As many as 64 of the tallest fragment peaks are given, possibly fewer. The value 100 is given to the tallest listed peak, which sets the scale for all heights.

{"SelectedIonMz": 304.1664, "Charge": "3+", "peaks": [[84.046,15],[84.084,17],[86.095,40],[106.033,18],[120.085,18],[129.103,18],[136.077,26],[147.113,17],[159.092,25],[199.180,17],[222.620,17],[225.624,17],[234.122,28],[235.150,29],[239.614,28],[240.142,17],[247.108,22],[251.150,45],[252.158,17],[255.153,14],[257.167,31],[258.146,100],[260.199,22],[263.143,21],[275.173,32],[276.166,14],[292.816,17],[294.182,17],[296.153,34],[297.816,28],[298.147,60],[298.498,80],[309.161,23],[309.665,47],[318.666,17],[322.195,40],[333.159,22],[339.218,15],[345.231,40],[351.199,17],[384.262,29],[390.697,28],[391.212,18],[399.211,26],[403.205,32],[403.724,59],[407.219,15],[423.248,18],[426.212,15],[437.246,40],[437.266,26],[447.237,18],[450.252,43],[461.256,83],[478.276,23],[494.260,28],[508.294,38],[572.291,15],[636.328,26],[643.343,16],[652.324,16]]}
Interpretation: IHAQWQK (probable)
Modified residues: none
Elemental formula: C42H63N13O10
Calculated mass: 909.4821 Da
Share of listed intensity explained: 39%
Bonds covered: 5 of 6
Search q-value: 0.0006
Neutral mass: 909.477 Da
Residues the ladder does not order: A3-Q4
Assignments: Imm-Q-NH3 = 84.046, Imm-L/I = 86.095, y1-H2O = 129.103, y1 = 147.113, Imm-W = 159.092, b4^2 = 225.624, b2 = 251.150, y2-NH3 = 258.146, y2 = 275.173, parent-NH3^3 = 298.498, b5-H2O^2 = 309.665, b5^2 = 318.666, y6-NH3^2 = 390.697, y6^2 = 399.211, b4 = 450.252, y3 = 461.256, y4-NH3 = 572.291, b5 = 636.328

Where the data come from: Sampled organism(s): Homo sapiens. The sample: strain: 201B7 induced pluripotent stem cell line (passage 32); material: cell lysate tryptic digest. The proteins had been digested by trypsin. The experiment used TripleTOF 5600 as its mass spectrometer.